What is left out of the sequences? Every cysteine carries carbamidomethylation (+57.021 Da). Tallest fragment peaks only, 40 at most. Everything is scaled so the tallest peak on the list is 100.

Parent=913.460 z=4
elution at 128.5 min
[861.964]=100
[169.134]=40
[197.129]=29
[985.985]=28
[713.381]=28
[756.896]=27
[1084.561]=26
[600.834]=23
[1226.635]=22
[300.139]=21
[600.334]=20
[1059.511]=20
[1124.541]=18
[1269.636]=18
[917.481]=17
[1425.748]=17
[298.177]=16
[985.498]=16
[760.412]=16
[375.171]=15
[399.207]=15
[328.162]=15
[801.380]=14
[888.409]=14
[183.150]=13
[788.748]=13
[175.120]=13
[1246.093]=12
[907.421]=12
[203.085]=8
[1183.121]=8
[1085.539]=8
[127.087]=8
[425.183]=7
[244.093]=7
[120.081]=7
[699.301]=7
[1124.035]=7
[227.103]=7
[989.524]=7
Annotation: 861.964 y_15^2; 169.134 internal PV-CO; 197.129 internal PV; 713.381 y_12^2; 756.896 y_13^2; 1084.561 y_19^2; 600.834 y_10^2 13C; 300.139 b_3; 600.334 y_10^2; 917.481 y_16-NH3^2; 1425.748 y_12; 298.177 internal VPT; 760.412 y_6; 399.207 b_4; 788.748 y_21^3; 175.120 y_1; 203.085 b_2; 244.093 internal DQ; 120.081 F immonium; 227.103 internal PE; 989.524 y_8
First choice: AMPVPTTPEFQSPVTTDQPISPEPITQPSCIKR picked at isotope +1 (0.50); AMPVPTTPEFQSPVTTDQ[Deamidated]PISPEPITQPSCIKR (0.25); AMPVPTTPEFQ[Deamidated]SPVTTDQPISPEPITQPSCIKR (0.15)
Precursor neutral mass: 3649.811 Da (M+1 peak)

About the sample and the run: Origin (species): Homo sapiens. Enzyme: trypsin. Method used for fragmentation: HCD.